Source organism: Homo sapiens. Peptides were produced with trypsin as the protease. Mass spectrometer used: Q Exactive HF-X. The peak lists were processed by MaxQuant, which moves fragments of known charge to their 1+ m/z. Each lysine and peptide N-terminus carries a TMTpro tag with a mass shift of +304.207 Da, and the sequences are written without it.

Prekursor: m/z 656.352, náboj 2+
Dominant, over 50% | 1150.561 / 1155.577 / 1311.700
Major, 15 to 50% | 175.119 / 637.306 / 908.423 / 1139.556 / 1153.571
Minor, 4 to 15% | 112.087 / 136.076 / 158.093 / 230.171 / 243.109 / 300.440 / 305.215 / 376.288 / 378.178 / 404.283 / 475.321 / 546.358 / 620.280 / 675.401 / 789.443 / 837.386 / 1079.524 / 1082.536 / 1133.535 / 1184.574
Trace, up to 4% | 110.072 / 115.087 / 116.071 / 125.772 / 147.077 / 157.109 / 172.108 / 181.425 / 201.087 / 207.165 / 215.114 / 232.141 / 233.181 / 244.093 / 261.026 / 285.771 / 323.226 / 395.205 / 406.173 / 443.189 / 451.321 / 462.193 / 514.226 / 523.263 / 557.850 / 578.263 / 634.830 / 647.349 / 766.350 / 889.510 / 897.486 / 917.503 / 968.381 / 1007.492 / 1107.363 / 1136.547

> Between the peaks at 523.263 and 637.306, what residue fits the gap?
Gap 114.043: asparagine (N), residue mass 114.043.

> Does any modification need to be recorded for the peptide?
No, nothing to report.

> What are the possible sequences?
VAAENQYGR
Probability correct: 0.99

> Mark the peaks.
1311.700 → precursor
637.306 → y5
175.119 → y1
908.423 → y8
546.358 → b3
404.283 → b1
675.401 → b4
376.288 → a1
158.093 → y1-NH3
136.076 → imm Y
475.321 → b2
305.215 → intact tag
837.386 → y7
112.087 → imm R-NH3
620.280 → y5-NH3
378.178 → y3-NH3
789.443 → b5
395.205 → y3
232.141 → y2
917.503 → b6
523.263 → y4
647.349 → precursor-H2O++
215.114 → y2-NH3
157.109 → y1-H2O
889.510 → a6
443.189 → internal AENQ
766.350 → y6
406.173 → internal NQY